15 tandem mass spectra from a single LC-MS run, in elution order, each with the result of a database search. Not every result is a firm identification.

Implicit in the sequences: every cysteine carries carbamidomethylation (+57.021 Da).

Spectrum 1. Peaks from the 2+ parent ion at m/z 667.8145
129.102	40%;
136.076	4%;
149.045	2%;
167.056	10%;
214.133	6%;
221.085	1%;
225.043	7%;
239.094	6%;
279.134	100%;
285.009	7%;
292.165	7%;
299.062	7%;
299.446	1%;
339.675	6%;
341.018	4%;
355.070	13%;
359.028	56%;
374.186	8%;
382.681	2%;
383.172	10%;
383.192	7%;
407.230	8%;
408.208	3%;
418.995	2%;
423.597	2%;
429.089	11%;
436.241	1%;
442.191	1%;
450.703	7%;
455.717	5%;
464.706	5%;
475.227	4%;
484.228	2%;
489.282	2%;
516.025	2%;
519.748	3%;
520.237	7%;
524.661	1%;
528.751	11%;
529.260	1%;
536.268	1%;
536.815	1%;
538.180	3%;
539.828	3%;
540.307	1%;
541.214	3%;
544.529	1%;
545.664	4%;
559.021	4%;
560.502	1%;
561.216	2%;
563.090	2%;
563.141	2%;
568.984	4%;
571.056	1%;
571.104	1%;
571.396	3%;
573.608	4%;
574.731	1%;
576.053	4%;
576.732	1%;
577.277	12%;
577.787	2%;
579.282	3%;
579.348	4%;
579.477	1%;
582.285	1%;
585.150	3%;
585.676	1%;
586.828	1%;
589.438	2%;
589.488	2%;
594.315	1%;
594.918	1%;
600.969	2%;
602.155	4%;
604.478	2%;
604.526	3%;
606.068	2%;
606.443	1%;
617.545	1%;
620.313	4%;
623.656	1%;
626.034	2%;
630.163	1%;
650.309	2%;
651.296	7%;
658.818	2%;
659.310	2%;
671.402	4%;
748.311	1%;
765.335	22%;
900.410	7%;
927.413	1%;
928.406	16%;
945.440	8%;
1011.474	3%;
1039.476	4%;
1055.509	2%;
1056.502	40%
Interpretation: RGGHQN(deam)NYKPY (about even); or RGGHQNN(deam)YKPY (about even)
Same sequence; the site is what is uncertain.
Peak labels, taking the likeliest candidate: y2+ = 279.134; b9+ = 1056.502; b7+ = 765.335; b8+ = 928.406; b10++ = 577.277; b9++ = 528.751; b7++ = 383.172; y3+ = 407.230; b6+ = 651.296; int. YK = 292.165; b9-NH3++ = 520.237; a8+ = 900.410; b2+ = 214.133; b8++ = 464.706; b9-NH3+ = 1039.476; imm Y = 136.076; b9-H2O++ = 519.748; b4+ = 408.208; prec-NH3++ = 659.310; prec-H2O++ = 658.818; b5+ = 536.268; y7+ = 927.413; b7-NH3+ = 748.311

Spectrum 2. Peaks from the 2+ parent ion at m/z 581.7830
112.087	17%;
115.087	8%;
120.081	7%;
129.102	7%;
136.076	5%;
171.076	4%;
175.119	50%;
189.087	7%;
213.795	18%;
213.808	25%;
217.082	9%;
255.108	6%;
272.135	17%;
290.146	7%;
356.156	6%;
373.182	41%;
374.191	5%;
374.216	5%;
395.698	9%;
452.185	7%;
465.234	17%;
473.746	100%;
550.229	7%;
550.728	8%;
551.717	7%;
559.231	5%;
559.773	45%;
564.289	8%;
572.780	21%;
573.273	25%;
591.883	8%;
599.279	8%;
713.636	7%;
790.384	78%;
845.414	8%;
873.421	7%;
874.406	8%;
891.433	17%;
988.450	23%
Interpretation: TDRPQ(deam)FQNR (highly likely)
Formula: C48H75N17O17
Monoisotopic mass: 1161.5527 Da
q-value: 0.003
Order not fixed by the main ion series: T1-D2, P4-Q5, F6-Q7
Peak labels: y7++ = 473.746; y6+ = 790.384; y1+ = 175.119; b3+ = 373.182; prec-NH3++ = 573.273; b8+ = 988.450; prec-H2O++ = 572.780; imm R-NH3 = 112.087; y2-NH3+ = 272.135; y7-NH3++ = 465.234; b2+ = 217.082; y6++ = 395.698; b5+ = 599.279; b7+ = 874.406; y4+ = 564.289; a2+ = 189.087; imm F = 120.081; b3-NH3+ = 356.156

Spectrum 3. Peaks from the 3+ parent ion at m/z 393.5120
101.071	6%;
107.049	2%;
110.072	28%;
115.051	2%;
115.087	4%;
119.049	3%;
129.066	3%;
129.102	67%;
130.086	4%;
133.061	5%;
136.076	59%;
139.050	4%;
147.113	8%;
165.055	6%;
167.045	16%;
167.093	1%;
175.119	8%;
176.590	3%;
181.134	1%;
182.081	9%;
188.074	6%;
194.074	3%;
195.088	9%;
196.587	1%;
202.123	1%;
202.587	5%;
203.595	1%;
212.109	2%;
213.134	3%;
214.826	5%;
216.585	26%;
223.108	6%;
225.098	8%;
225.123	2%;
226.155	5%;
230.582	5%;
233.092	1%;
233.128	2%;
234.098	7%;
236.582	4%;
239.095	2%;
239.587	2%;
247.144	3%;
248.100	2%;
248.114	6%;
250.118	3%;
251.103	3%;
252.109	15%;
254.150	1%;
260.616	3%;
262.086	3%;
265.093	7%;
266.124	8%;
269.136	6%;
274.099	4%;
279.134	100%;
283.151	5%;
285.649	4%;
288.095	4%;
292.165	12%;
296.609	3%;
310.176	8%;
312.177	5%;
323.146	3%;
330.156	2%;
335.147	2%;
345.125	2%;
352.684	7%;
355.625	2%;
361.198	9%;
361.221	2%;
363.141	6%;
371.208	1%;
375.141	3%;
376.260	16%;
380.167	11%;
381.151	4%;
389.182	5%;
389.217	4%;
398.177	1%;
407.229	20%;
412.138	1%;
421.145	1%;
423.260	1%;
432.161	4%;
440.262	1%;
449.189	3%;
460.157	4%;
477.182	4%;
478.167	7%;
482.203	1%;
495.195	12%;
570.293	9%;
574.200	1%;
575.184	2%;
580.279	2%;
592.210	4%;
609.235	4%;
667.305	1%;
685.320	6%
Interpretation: GGHQN(deam)NYKPY (about even); or GGHQ(deam)NNYKPY (about even); or GGHQNN(deam)YKPY (less likely)
Same sequence; the site is what is uncertain.
Peak labels, taking the likeliest candidate: y2+ = 279.134; imm Y = 136.076; imm H = 110.072; y3+ = 407.229; b3+ = 252.109; int. YK = 292.165; b5+ = 495.195; b4+ = 380.167; y1+ = 182.081; y4+ = 570.293; int. GH = 195.088; int. HQ = 266.124; b3-H2O+ = 234.098; b5-NH3+ = 478.167; b4-NH3+ = 363.141; imm Q = 101.071; int. KP = 226.155; b5-H2O+ = 477.182; b6+ = 609.235; int. HQN(deam) = 381.151; y4++ = 285.649; y3-H2O+ = 389.217; b6-NH3+ = 592.210; b6-NH3++ = 296.609; int. GHQ = 323.146; b5++ = 248.100; b2+ = 115.051; b5-H2O++ = 239.095; b5-NH3++ = 239.587; y5-NH3+ = 667.305; int. GH-CO = 167.093

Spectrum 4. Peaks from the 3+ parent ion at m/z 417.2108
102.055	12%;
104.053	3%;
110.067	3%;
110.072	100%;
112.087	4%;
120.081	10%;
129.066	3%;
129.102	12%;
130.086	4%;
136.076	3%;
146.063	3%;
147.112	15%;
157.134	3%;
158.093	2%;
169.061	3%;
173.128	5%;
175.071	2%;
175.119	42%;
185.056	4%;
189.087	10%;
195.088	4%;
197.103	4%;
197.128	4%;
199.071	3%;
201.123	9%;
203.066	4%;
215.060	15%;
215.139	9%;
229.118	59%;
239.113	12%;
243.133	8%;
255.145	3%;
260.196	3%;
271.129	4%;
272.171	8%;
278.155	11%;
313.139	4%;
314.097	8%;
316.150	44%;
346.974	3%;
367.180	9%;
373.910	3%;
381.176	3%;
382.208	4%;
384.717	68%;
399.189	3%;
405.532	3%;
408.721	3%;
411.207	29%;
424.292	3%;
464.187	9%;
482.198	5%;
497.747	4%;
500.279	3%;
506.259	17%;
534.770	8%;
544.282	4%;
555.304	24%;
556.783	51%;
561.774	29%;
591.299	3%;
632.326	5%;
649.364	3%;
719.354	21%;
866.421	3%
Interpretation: HTQN(deam)GRPWPR (almost certain)
Formula: C54H80N20O15
Monoisotopic mass: 1248.6112 Da
Order not fixed by the main ion series: Q3-N4, G5-R6, P7-W8
Peak labels: imm H = 110.072; y6++ = 384.717; y9++ = 556.783; y1+ = 175.119; prec-H2O+++ = 411.207; y4+ = 555.304; y8++ = 506.259; b2+ = 239.113; y4++ = 278.155; b4-H2O+ = 464.187; y2+ = 272.171; b4+ = 482.198; imm R-NH3 = 112.087; y8-NH3++ = 497.747; y7-NH3+ = 866.421; y2-NH3+ = 255.145; y1-NH3+ = 158.093

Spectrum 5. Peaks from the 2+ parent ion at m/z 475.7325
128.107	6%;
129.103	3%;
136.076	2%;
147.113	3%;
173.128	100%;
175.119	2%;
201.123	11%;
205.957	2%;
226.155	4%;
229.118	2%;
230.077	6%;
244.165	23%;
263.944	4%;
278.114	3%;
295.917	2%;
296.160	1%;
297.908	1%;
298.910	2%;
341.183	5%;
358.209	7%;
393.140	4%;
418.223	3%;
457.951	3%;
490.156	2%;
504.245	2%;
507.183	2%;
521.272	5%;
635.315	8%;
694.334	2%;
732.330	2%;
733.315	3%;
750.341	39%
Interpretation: SIN(deam)NYNPK (almost certain)
Formula: C41H63N11O15
Monoisotopic mass: 949.4505 Da
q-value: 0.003
Order not fixed by the main ion series: S1-I2
Peak labels: a2+ = 173.128; y6+ = 750.341; y2+ = 244.165; b2+ = 201.123; y5+ = 635.315; y3+ = 358.209; int. N(deam)N = 230.077; y3-NH3+ = 341.183; y4+ = 521.272; y2-H2O+ = 226.155; int. N(deam)NY = 393.140; y6-NH3+ = 733.315; int. NY = 278.114; y1+ = 147.113; y1-H2O+ = 129.103; int. N(deam)NYN = 507.183; imm Y = 136.076; int. IN(deam) = 229.118; y4-NH3+ = 504.245

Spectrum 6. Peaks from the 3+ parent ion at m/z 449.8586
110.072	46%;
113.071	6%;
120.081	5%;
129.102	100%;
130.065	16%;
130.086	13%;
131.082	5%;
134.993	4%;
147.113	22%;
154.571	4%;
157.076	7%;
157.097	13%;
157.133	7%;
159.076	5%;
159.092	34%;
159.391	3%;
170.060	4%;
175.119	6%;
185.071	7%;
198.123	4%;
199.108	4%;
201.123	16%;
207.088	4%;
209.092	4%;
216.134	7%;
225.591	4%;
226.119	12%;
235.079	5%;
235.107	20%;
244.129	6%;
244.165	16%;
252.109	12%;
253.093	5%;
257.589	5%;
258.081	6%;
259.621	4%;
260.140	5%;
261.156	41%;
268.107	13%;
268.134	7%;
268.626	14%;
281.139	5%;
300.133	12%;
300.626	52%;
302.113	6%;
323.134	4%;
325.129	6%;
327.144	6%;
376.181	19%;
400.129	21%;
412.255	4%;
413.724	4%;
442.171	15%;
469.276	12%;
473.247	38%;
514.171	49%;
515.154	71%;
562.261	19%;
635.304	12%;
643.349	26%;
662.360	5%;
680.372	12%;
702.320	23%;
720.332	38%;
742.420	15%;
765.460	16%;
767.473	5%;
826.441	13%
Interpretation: HN(deam)M(ox)DIGTWDNK (almost certain)
Formula: C56H82N16O21S
Monoisotopic mass: 1346.5561 Da
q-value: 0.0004
Order not fixed by the main ion series: H1-N2, G6-T7
Peak labels: y1-H2O+ = 129.102; b4+ = 515.154; imm H = 110.072; y2+ = 261.156; y6+ = 720.332; imm W = 159.092; y6-H2O+ = 702.320; y1+ = 147.113; b3+ = 400.129; y4+ = 562.261; y3+ = 376.181; y1-NH3+ = 130.086; y2-NH3+ = 244.129; b4++ = 258.081; b2+ = 253.093; y2++ = 131.082; b2-H2O+ = 235.079

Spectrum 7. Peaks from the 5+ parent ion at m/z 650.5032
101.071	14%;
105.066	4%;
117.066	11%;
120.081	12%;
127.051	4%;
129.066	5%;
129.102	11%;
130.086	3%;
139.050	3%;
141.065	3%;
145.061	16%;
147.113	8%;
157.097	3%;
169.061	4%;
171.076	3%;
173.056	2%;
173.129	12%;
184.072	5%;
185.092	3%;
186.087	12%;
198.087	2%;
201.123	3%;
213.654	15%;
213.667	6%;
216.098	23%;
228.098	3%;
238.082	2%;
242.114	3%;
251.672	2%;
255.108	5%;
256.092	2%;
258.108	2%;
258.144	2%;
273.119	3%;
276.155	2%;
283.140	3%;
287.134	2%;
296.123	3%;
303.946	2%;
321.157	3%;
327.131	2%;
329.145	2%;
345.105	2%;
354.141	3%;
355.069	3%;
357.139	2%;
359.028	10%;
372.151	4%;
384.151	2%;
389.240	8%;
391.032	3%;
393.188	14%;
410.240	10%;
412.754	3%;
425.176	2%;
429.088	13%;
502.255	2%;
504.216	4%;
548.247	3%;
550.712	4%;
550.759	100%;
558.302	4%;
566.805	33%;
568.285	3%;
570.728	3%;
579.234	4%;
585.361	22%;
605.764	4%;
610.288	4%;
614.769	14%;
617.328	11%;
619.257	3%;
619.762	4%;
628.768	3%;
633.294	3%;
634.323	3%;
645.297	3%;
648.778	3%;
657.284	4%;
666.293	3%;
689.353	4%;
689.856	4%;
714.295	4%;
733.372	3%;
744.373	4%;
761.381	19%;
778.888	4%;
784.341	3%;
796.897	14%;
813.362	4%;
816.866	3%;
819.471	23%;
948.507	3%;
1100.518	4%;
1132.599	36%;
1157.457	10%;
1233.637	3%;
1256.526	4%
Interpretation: GSGFGHNGVDGN(deam)GVGQSQAGSGSTPSEPHPVLEK (highly likely)
Formula: C135H206N42O52
Monoisotopic mass: 3247.4766 Da
Order not fixed by the main ion series: G1-S2, F4-G8, D10-G13, G15-Q18, G20-S21, G22-S23, P25-S26, P28-H29, P30-V31
Peak labels: y10+ = 1132.599; y10++ = 566.805; int. QS = 216.098; y7+ = 819.471; y5+ = 585.361; y15++ = 761.381; b2+ = 145.061; y16++ = 796.897; imm Q = 101.071; int. GQ = 186.087; imm F = 120.081; y11++ = 617.328; y1-H2O+ = 129.102; a2+ = 117.066; b13+ = 1157.457; y7++ = 410.240; y1+ = 147.113; y3+ = 389.240; int. GQS-H2O = 255.108; int. AG = 129.066; b3-H2O+ = 184.072; b13++ = 579.234; b14+ = 1256.526; b9+ = 813.362; y31^5 = 610.288; y13++ isotope = 689.856; b14-H2O++ = 619.762; b8+ = 714.295; b2-H2O+ = 127.051; y13++ = 689.353; int. GV = 157.097; int. PS = 185.092; y8+ = 948.507; int. PSEPHP = 645.297; y11+ = 1233.637; int. PSEPH = 548.247; b14++ = 628.768; y1-NH3+ = 130.086; int. GQS = 273.119; int. DG = 173.056; int. DGN(deam)G = 345.105; int. SQA = 287.134; y2-H2O+ = 258.144; int. GVDG = 329.145; int. QS-H2O = 198.087; y2+ = 276.155

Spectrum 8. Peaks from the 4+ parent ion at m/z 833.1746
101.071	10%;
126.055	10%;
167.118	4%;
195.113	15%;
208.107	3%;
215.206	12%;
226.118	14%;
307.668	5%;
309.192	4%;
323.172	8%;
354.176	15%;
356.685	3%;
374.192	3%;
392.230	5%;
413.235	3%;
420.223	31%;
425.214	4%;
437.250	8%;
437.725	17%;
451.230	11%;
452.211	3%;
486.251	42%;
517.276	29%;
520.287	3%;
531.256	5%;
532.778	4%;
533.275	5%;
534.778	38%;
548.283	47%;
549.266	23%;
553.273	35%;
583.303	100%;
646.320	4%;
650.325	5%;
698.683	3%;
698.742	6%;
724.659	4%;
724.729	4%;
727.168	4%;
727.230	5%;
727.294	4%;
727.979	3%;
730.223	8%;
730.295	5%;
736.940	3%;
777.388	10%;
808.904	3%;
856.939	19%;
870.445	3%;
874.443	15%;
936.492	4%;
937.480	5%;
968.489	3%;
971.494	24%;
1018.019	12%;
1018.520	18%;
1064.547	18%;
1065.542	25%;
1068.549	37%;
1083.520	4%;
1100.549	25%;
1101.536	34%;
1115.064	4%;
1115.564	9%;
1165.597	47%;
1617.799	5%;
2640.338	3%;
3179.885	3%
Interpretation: APQQQPPPQQPPPPQPPPQQPPPPPSYSPAR as its M+1 isotope (about even); or APQQQPPPQQPPPPQ(deam)PPPQQPPPPPSYSPAR (less likely); or APQQQPPPQQ(deam)PPPPQPPPQQPPPPPSYSPAR (less likely); or APQQQPPPQ(deam)QPPPPQPPPQQPPPPPSYSPAR (less likely)
Peak labels, taking the likeliest candidate: y11++ = 583.303; int. PPPQQ = 548.283; y11+ = 1165.597; y9++ = 486.251; y10++ = 534.778; y10+ = 1068.549; b5+ = 553.273; int. QPPP = 420.223; int. PPPPQ = 517.276; b10+ = 1100.549; y9+ = 971.494; y16++ = 856.939; y19++ isotope = 1018.520; y8++ = 437.725; y8+ = 874.443; int. PQQ = 354.176; int. PP = 195.113; int. PQ = 226.118; y19++ = 1018.019; int. QQPP = 451.230; y7+ = 777.388; imm Q = 101.071; int. QPP = 323.172; b6+ = 650.325; int. PP-CO = 167.118; b10-NH3+ = 1083.520; b4+ = 425.214

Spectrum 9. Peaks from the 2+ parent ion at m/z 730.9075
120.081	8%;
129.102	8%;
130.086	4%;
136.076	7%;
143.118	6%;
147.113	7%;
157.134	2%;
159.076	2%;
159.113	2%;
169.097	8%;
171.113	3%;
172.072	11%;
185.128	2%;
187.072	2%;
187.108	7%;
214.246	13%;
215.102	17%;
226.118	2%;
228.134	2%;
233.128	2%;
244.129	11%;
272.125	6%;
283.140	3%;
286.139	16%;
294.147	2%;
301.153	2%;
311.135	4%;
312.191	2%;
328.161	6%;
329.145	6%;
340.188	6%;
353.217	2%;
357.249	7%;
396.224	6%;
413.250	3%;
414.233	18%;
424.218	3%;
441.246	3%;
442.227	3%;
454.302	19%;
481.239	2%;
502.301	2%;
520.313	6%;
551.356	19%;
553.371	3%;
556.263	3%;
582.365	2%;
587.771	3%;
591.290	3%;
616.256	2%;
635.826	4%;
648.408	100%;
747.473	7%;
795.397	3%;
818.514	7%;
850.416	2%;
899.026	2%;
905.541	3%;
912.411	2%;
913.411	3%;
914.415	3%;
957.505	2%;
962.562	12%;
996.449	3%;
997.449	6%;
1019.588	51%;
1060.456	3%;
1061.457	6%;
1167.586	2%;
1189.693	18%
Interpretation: GN(deam)VGIGGSAVPPPPIK (more likely than not)
Peak labels: y6+ = 648.408; y11+ = 1019.588; y5+ = 551.356; y4+ = 454.302; y13+ = 1189.693; a5+ = 414.233; int. N(deam)V = 215.102; y10+ = 962.562; a3+ = 244.129; y1-H2O+ = 129.102; int. N(deam)V-CO = 187.108; y8+ = 818.514; y1+ = 147.113; y7+ = 747.473; y3+ = 357.249; int. GI-CO = 143.118; b4+ = 329.145; b3+ = 272.125; y1-NH3+ = 130.086; b4-H2O+ = 311.135; b5+ = 442.227; int. GI = 171.113; y9+ = 905.541; b10-H2O+ = 795.397; b5-H2O+ = 424.218; int. GIG = 228.134; int. PPPPI = 502.301; b6-H2O+ = 481.239; int. SA = 159.076

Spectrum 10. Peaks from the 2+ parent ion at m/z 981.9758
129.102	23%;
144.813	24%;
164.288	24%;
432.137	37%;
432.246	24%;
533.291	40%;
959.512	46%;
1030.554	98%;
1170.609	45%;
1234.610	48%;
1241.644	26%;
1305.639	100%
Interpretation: SNDDLLAGM(ox)AGGVNVTN(deam)GIK (more likely than not)
Peak labels: y14+ = 1305.639; y11+ = 1030.554; y13+ = 1234.610; y10+ = 959.512; y13-CH4SO+ = 1170.609; y5+ = 533.291; b4+ = 432.137; y14-CH4SO+ = 1241.644; y4+ = 432.246; y1-H2O+ = 129.102

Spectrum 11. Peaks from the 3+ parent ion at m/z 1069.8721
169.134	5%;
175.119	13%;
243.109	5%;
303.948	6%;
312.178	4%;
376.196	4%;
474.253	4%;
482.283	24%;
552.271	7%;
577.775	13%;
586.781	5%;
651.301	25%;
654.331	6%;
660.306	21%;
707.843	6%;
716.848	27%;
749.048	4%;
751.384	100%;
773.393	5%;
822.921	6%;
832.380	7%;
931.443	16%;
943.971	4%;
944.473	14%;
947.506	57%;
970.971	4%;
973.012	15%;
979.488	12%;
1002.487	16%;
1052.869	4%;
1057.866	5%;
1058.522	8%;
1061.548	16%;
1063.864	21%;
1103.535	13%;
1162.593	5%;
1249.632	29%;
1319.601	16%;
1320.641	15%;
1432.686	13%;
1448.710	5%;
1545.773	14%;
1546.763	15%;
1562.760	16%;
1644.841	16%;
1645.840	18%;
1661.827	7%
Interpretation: RTSAETADVATSELLVNQASTNPVPGDGLHR as its M+1 isotope (almost certain)
Formula: C133H220N42O50
Monoisotopic mass: 3205.5963 Da
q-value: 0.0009
Order not fixed by the main ion series: R1-D8, S12-E13, P23-V24, G26-D27, G28-L29
Peak labels: y7+ = 751.384; y9+ = 947.506; y12+ = 1249.632; b14++ = 716.848; b13-H2O++ = 651.301; y4+ = 482.283; b13++ = 660.306; prec-NH3+++ = 1063.864; b16+ isotope = 1645.840; b10+ = 1002.487; b16+ = 1644.841; b13+ = 1319.601; y15+ = 1562.760; y10+ = 1061.548; b9+ = 931.443; y13+ = 1320.641; b15+ isotope = 1546.763; b15+ = 1545.773; b18++ isotope = 944.473; b11+ = 1103.535; b14+ = 1432.686; y1+ = 175.119; b19++ = 979.488; b8+ = 832.380; y16+ = 1661.827; b11++ = 552.271; b16++ = 822.921; y6+ = 654.331; b14-H2O++ = 707.843; int. NQ = 243.109; b12-H2O++ = 586.781; b15++ = 773.393; y14+ = 1448.710; y11+ = 1162.593; b18++ = 943.971; y2+ = 312.178; b19-NH3++ = 970.971; y7++ = 376.196; y9++ = 474.253

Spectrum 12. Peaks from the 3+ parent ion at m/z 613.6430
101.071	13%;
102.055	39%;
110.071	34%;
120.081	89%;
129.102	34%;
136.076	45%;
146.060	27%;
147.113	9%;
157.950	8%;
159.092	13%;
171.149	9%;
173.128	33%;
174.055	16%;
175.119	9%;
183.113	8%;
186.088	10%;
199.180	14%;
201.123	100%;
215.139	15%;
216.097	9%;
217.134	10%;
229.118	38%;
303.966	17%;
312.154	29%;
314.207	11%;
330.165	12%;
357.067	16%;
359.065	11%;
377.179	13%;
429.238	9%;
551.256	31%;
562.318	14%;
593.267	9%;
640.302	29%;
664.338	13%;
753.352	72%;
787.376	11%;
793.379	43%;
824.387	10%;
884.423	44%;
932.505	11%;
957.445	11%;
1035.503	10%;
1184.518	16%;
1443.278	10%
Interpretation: N(deam)LTVILSDASAPGEGEHK (highly likely)
Formula: C78H127N21O30
Monoisotopic mass: 1837.9058 Da
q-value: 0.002
Order not fixed by the main ion series: N1-L2, S7-S10, P12-H17
Peak labels: a2+ = 201.123; y7+ = 753.352; imm E = 102.055; b2+ = 229.118; y1-H2O+ = 129.102; imm H = 110.071; y13-H2O++ = 640.302; b3-H2O+ = 312.154; y12+ = 1184.518; y7++ = 377.179; b3+ = 330.165; int. LTV = 314.207; y8+ = 824.387; b4+ = 429.238; y1+ = 147.113

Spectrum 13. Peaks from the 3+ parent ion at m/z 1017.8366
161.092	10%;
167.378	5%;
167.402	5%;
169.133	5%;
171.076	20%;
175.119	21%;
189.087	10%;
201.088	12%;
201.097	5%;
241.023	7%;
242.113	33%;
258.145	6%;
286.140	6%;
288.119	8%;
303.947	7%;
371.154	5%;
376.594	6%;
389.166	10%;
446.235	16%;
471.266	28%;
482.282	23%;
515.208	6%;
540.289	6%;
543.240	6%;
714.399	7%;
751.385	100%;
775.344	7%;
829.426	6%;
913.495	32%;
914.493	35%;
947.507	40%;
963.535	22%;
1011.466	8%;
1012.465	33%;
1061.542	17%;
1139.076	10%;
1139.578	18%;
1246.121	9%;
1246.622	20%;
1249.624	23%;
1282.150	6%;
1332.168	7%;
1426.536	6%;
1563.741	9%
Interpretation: TSAETADVATSELLVN(deam)QASTNPVPGDGLHR (more likely than not); or TSAETADVATSELLVNQ(deam)ASTNPVPGDGLHR (less likely)
Same sequence; the site is what is uncertain.
Peak labels, taking the likeliest candidate: y7+ = 751.385; y9+ = 947.507; b3-H2O+ = 242.113; y4+ = 482.282; y12+ = 1249.624; y1+ = 175.119; b2-H2O+ = 171.076; y24++ isotope = 1246.622; y22++ isotope = 1139.578; y10+ = 1061.542; int. AE = 201.088; a2+ = 161.092; b4+ = 389.166; y22++ = 1139.076; b2+ = 189.087; y24++ = 1246.121; y15+ = 1563.741; int. SAE = 288.119; y26++ = 1332.168; b8+ = 775.344; int. ADV = 286.140; b6-H2O+ = 543.240; b4-H2O+ = 371.154

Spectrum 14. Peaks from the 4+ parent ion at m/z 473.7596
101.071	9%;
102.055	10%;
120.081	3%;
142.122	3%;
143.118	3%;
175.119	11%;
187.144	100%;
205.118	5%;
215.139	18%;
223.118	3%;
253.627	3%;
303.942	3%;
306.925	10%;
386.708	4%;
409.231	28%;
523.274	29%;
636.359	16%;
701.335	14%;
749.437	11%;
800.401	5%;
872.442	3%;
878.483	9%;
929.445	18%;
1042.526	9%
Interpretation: TLGN(deam)GRPFAVELLNPHR (highly likely)
Formula: C84H134N26O24
Monoisotopic mass: 1891.0064 Da
Order not fixed by the main ion series: T1-L2, G3-V10, P15-H16
Peak labels: a2+ = 187.144; y4+ = 523.274; y3+ = 409.231; b2+ = 215.139; y5+ = 636.359; y6+ = 749.437; y1+ = 175.119; imm E = 102.055; y7+ = 878.483; y3++ = 205.118; imm F = 120.081; y4-NH3++ = 253.627

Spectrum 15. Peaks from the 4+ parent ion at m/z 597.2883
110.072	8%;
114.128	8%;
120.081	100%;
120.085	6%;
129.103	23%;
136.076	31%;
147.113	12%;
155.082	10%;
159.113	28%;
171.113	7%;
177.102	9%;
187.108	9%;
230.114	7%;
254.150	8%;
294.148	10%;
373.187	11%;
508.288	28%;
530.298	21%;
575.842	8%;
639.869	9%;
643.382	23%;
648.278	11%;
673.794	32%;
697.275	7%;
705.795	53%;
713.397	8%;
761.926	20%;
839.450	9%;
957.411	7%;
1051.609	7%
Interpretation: GPVYLLFSVN(deam)GSGHFCGVAEM(ox)K (highly likely)
Formula: C107H160N26O32S2
Monoisotopic mass: 2385.1133 Da
Order not fixed by the main ion series: G1-P2, Y4-L5, F7-V9, G11-H14, F15-E20
Peak labels: imm F = 120.081; y13++ = 705.795; y13-CH4SO++ = 673.794; imm Y = 136.076; int. SV-CO = 159.113; y1-H2O+ = 129.103; b6+ = 643.382; b5+ = 530.298; y1+ = 147.113; y12++ = 648.278; b2+ = 155.082; y2+ = 294.148; int. SV = 187.108; imm H = 110.072; b3+ = 254.150; y13-NH3++ = 697.275; y8+ = 957.411; int. VA = 171.113

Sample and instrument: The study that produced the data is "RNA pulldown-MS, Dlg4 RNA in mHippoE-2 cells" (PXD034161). In terms of species, the sample is from Mus musculus. Conditions of this sample: strain: mHippoE-2; material: hippocampal cell line lysate; extract: RNA pulldown, streptavidin-agarose, biotin elution. The enzyme used for digestion was trypsin. Instrument used: Q Exactive HF.